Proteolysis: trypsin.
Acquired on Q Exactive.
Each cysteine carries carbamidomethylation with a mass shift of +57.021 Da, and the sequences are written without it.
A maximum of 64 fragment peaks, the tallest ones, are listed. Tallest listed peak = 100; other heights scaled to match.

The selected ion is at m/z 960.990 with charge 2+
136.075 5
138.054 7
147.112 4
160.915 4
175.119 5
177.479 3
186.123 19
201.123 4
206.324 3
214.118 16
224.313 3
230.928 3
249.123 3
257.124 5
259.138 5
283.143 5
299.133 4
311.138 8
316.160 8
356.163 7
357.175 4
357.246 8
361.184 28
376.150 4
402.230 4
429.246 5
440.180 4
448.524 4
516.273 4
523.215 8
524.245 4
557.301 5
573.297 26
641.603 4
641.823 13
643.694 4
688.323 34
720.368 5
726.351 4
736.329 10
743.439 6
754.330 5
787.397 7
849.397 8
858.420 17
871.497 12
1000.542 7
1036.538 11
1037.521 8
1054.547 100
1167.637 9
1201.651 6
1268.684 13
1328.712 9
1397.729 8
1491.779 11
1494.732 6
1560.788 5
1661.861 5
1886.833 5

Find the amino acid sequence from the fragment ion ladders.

The precursor, m/z 960.990 with charge state 2+, has neutral mass 1919.965 Da.

Starting from water plus a proton (19.018), the y series reads from the C-terminus:
y1 147.112: +128.094 = K
y(n) 402.230: +255.118 = a gap (residues unknown)
y(n) 516.273: +114.043 = N
y(n) 573.297: +57.024 = G
y(n) 688.323: +115.026 = a gap consistent with D
y(n) 787.397: +99.074 = V
y(n) 858.420: +71.023 = A
y(n) 1054.547: +196.127 = a gap (could be P + V, in either order)
y(n) 1167.637: +113.090 = L/I
y(n) 1268.684: +101.047 = T
y(n) 1397.729: +129.045 = E
y(n) 1560.788: +163.059 = Y
The whole peptide (MH+) lies 360.18 above the last y ion, matching a gap (residues unknown)

Here is the b series, read from the N-terminus and starting from a proton (1.007):
b2 214.118: +213.111 = a gap (could be G + R, or N + V, in either order)
b3 361.184: +147.066 = F
b4 524.245: +163.061 = Y
b6 754.330: +230.085 = a gap (could be E + T, in either order)

What the steps support is [213.111]FYETL[196.127]AV[115.026]GN[255.118]K; they leave the rest open. Mass does not tell L from I, so L stands for either.

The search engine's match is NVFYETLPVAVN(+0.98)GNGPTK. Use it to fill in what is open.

Gap 213.111 -> NV (213.111)
Gap 196.127 -> PV (196.121)
Gap 115.026 -> N(+0.98) (115.027)
Gap 255.118 -> GPT (255.122)
Total: 1919.963 Da calculated, 1919.965 Da from the precursor.

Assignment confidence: 99%
Labelled peaks: 1054.55: y_11 | 688.32: y_7 | 361.18: b_3 | 573.30: y_6 | 186.12: a_2 | 858.42: y_9 | 214.12: b_2 | 1268.68: y_13 | 1036.54: y_11-H2O | 736.33: b_6-H2O | 1167.64: y_12 | 1037.52: y_11-NH3 | 311.14: int(FY) | 1397.73: y_14 | 787.40: y_8 | 283.14: int(FY-CO) | 1560.79: y_15 | 754.33: b_6 | 136.08: imm Y | 147.11: y_1 | 524.25: b_4 | 402.23: y_4 | 440.18: int(FYE) | 516.27: y_5